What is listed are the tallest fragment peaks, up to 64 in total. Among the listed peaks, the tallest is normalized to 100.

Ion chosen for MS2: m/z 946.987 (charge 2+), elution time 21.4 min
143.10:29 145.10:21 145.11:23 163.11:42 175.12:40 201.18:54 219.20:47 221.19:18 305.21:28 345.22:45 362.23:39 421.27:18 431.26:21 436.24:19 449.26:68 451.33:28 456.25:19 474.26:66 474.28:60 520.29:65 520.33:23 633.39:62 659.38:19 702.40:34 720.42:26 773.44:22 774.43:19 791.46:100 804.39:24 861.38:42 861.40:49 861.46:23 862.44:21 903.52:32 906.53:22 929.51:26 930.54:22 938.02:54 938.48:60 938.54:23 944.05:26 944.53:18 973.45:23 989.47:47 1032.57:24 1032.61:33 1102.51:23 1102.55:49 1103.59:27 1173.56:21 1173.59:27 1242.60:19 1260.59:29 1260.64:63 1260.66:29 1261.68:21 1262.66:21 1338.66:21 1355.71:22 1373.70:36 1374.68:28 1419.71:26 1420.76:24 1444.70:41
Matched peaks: y1 (175.12), y3 (345.22), y4 (474.26), y7 (804.39), y8 (861.40), y9 (989.47), y10 (1102.55), y11 (1173.59), y12 (1260.64), y13 (1373.70), y14 (1444.70), b1 (362.23), b2 (449.26), b3 (520.29), b4 (633.39), b5 (720.42), b6 (791.46), b8 (1032.61), b12 (1419.71), y4-18 (456.25), y12-18 (1242.60), y13-18 (1355.71), b2-18 (431.26), b5-18 (702.40), b6-18 (773.44), a2 (421.27), p-18^2 (938.02), p-17^2 (938.48), cleaved tag (305.21)
Plausible peptides:
* [+304.2054]-GSALSALQGTNDEIGR | 99%
Theoretical neutral mass: 1891.9906 Da
Intensity explained: 56%
Stretches of unproven order: T10-D12, I14-G15

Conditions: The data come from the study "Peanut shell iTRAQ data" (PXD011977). Taxon: Arachis hypogaea. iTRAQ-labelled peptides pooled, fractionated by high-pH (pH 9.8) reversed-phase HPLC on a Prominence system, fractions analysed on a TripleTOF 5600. The sample: run type: fraction series; material: shell; extract: high-pH reversed-phase peptide fraction; itraq channels: mixed treatment conditions. Protease used: trypsin. The peptides were measured on TripleTOF 5600.